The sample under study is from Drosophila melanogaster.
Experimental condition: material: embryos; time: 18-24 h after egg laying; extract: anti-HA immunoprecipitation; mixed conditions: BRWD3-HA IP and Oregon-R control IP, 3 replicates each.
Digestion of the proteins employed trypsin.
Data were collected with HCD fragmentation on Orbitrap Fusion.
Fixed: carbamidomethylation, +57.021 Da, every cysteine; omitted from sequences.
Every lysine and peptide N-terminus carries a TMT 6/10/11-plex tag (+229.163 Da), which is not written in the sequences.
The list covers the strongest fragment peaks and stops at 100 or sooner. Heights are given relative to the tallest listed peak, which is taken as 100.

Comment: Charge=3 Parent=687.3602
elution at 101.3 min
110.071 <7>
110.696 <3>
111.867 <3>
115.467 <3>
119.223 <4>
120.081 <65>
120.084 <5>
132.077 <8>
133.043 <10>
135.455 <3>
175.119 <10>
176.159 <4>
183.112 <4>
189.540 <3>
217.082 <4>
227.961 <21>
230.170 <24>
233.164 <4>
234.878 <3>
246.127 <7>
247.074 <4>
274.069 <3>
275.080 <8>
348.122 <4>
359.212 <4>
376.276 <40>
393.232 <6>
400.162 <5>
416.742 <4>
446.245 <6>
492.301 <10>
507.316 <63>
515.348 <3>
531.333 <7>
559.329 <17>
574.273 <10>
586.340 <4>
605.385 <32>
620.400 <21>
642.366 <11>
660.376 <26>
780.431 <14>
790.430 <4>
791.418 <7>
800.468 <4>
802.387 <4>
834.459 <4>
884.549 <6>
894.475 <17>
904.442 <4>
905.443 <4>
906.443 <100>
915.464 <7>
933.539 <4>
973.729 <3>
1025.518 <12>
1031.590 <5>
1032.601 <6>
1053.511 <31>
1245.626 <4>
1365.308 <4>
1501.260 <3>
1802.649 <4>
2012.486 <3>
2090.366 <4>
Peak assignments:
y(1) +K: 376.276
y(2) +M: 507.316
y(3) +L: 620.400
y(4) +C: 780.431
y(5) +N: 894.475
b(1) +E: 359.212
b(2) +S: 446.245
b(3) +L: 559.329
b(4) +T: 660.376
b(5) +M: 791.418
b(6) +D: 906.443
b(7) +F: 1053.511
b(4)-H2O: 642.366
a(3): 531.333
a(7): 1025.518
int(MD): 247.074
int(NC): 275.080
int(TMD): 348.122
imm. F: 120.081
imm. C(cam): 133.043
tag ion: 230.170
ID: ESLTMDFINCLMK (prob. 0.99)
Mods: only the fixed ones
Mass error: +1.4 ppm
Intensity explained: 66%
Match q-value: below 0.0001
Organism: Drosophila melanogaster
Stretches of unproven order: none